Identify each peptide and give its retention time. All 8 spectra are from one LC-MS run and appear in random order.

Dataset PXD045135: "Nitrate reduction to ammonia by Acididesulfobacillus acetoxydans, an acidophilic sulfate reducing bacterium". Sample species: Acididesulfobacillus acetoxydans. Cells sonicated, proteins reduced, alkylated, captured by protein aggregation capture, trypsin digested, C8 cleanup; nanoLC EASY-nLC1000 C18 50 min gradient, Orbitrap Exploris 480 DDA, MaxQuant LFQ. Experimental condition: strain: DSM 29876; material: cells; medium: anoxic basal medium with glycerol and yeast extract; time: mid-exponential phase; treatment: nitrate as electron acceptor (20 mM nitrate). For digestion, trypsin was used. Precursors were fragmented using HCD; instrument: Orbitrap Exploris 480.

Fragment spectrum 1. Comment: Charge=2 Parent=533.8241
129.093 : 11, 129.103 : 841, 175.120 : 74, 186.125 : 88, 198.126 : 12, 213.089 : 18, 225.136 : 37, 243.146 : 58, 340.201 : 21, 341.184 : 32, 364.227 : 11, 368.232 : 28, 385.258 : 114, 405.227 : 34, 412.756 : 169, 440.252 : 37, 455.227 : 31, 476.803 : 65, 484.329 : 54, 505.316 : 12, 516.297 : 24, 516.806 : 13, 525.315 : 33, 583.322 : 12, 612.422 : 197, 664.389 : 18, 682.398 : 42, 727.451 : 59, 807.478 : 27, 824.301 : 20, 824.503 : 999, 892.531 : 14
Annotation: y1 at 175.120, y3 at 385.258, y4 at 484.329, y5 at 612.422, y6 at 727.451, y6²⁺ at 364.227, y7 at 824.503, y7²⁺ at 412.756, y8²⁺ at 476.803, y9²⁺ at 505.316, b3 at 243.146, b4 at 340.201, b5 at 455.227, b6 at 583.322, b7 at 682.398, b9 at 892.531, y3-NH3 at 368.232, y7-NH3 at 807.478, b3-H2O at 225.136, prec-NH3²⁺ at 525.315, internal-GK at 186.125, internal-PD at 213.089, internal-KPD at 341.184, internal-PDKV at 440.252
Top hit: GGKPDKVPIR (near certain, 99%)
RT (min): 5.5

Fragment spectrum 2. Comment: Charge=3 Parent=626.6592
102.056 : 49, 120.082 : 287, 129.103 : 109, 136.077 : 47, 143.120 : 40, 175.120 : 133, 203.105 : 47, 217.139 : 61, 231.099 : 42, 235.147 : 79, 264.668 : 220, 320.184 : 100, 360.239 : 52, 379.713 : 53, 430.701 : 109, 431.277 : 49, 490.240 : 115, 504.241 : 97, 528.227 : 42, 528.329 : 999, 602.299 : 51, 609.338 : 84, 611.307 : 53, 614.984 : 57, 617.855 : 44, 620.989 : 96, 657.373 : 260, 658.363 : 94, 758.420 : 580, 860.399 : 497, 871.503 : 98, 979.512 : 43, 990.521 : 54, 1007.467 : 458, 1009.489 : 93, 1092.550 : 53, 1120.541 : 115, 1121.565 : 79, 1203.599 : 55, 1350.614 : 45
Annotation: y1 at 175.120, y3 at 360.239, y4 at 431.277, y5 at 528.329, y5²⁺ at 264.668, y6 at 657.373, y7 at 758.420, y7²⁺ at 379.713, y8 at 871.503, b7 at 860.399, b7²⁺ at 430.701, b8 at 1007.467, b8²⁺ at 504.241, b9 at 1120.541, b10²⁺ at 611.307, y6-H2O²⁺ at 320.184, b10-H2O at 1203.599, b10-H2O²⁺ at 602.299, a2 at 217.139, prec-NH3³⁺ at 620.989, internal-TE-CO at 203.105, internal-TE at 231.099, immonium E at 102.056, immonium F at 120.082
Top hit: MIRQESDFLTEPAGKR (near certain, 99%)
RT (min): 16.2

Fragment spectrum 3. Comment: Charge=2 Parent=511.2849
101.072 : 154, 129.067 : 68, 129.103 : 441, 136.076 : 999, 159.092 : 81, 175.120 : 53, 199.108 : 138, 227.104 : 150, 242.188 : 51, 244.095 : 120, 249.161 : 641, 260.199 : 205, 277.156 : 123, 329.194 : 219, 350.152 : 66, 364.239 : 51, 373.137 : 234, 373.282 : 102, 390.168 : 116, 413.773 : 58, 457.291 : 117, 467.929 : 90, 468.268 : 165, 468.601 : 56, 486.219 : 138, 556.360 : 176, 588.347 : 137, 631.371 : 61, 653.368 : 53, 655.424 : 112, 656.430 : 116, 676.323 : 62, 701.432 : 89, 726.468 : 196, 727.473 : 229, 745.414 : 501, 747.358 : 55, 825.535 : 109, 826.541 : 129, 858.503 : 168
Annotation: y2 at 260.199, y3 at 373.282, y5 at 631.371, y6 at 745.414, y7 at 858.503, b2 at 277.156, y2-H2O at 242.188, a2 at 249.161, internal-NE at 244.095, internal-NEE at 373.137, internal-LNEE at 486.219, immonium Y at 136.076
Top hit: YLNEEIKL (near certain, 99%)
Likely also present: GAPEYWVAVVKPGR, 3+, precursor 510.28. Ions: b2 at 129.067, y1 at 175.120, y3 at 329.194, y4 at 457.291, y5 at 556.360, y7 at 726.468, y8 at 825.535
RT (min): 26.0

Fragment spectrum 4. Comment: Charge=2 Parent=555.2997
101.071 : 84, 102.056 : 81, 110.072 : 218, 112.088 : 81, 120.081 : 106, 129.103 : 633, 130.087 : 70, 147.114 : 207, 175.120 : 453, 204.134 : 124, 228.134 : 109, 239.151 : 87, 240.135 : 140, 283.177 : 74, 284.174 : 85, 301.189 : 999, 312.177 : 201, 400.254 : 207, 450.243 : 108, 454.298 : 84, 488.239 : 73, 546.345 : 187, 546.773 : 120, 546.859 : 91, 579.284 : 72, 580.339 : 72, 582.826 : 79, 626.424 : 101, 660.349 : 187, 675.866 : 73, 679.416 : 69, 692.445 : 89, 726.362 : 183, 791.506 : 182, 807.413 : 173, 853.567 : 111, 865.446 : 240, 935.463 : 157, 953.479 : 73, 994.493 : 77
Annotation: y1 at 175.120, y3 at 450.243, y4 at 579.284, y5 at 726.362, b2 at 228.134, b5 at 660.349, b6 at 807.413, b7 at 935.463, y6-NH3 at 865.446, prec-NH3²⁺ at 546.773, immonium Q at 101.071, immonium E at 102.056, immonium R-NH3 at 112.088, immonium F at 120.081
Top hit: VQRFEFQR (near certain, 99%)
RT (min): 14.3

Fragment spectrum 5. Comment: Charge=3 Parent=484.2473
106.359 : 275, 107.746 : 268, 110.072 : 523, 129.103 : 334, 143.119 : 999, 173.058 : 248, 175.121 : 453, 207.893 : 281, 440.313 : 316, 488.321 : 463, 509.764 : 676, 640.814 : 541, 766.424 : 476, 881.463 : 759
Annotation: y1 at 175.121, y4 at 488.321, y6 at 766.424, y7 at 881.463, y8²⁺ at 509.764, y10²⁺ at 640.814, a2 at 143.119, immonium H at 110.072
Top hit: GLDFHDFMTLVR (near certain, 99%)
RT (min): 40.1

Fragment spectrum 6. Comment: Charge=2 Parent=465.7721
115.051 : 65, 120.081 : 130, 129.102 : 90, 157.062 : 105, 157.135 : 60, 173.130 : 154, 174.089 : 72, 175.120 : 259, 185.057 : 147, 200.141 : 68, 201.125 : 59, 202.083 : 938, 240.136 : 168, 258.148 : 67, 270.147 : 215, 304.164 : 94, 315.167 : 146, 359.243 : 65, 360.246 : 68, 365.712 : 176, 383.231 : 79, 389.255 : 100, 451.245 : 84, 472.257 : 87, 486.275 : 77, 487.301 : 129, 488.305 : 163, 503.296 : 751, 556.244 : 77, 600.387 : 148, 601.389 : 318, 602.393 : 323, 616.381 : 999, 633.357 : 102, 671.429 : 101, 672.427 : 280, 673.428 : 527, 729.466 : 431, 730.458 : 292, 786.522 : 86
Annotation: y1 at 175.120, y3 at 389.255, y4 at 503.296, y5 at 616.381, y6 at 729.466, b2 at 202.083, b3 at 315.167, y4-NH3 at 486.275, b2-NH3 at 185.057, a2 at 174.089
Top hit: SNILNTIR (near certain, 99%)
Likely also present: GSLALQIAR, 2+, precursor 464.79. Ions: b3 at 258.148, y3 at 359.243, y4 at 487.301, y5 at 600.387, y6 at 671.429
RT (min): 20.3

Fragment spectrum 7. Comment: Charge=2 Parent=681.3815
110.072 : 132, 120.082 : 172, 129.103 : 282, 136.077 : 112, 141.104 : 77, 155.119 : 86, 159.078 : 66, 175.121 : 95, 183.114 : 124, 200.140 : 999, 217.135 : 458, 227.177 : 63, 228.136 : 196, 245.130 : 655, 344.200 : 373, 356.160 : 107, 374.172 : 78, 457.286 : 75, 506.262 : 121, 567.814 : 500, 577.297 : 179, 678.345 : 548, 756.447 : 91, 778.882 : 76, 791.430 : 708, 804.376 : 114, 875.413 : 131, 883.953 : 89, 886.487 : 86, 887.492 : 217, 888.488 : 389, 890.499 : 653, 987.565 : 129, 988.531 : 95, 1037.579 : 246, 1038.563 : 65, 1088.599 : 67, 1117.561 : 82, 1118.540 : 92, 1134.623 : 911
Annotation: y5 at 506.262, y6 at 577.297, y7 at 678.345, y8 at 791.430, y9 at 890.499, y11 at 1134.623, y11²⁺ at 567.814, b2 at 228.136, y1-H2O at 129.103, a2 at 200.140, internal-PF-CO at 217.135, internal-PF at 245.130, internal-PFV at 344.200, internal-IPFV at 457.286, immonium F at 120.082
Top hit: NIPFVITAANSSK (near certain, 99%)
RT (min): 27.0

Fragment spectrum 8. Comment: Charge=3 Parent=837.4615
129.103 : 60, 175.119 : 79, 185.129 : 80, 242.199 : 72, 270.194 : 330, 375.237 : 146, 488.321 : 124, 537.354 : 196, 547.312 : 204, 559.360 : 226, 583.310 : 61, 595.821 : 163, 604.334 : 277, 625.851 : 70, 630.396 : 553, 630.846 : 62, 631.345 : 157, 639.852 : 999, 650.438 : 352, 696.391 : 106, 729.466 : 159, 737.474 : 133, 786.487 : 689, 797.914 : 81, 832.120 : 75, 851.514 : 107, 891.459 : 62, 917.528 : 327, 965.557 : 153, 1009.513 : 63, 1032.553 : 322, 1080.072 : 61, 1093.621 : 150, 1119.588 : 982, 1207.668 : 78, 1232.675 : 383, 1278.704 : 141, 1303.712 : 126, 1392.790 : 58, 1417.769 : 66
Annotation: y1 at 175.119, y3 at 375.237, y4 at 488.321, y5 at 559.360, y6 at 630.396, y7 at 729.466, y8 at 786.487, y9 at 917.528, y10 at 1032.553, y11 at 1119.588, y12 at 1232.675, y13 at 1303.712, b2 at 270.194, b5 at 537.354, b6 at 650.438, b7 at 737.474, b9 at 851.514, b10 at 965.557, b11 at 1093.621, b11²⁺ at 547.312, b12 at 1207.668, b12²⁺ at 604.334, b13 at 1278.704, b13²⁺ at 639.852, b14²⁺ at 696.391, b18²⁺ at 891.459, b12-NH3²⁺ at 595.821, b13-H2O²⁺ at 630.846, b13-NH3²⁺ at 631.345, a2 at 242.199, internal-AL at 185.129
Top hit: RLPGLLSGGNQNALSDMGVAALSLR (near certain, 99%)
RT (min): 38.6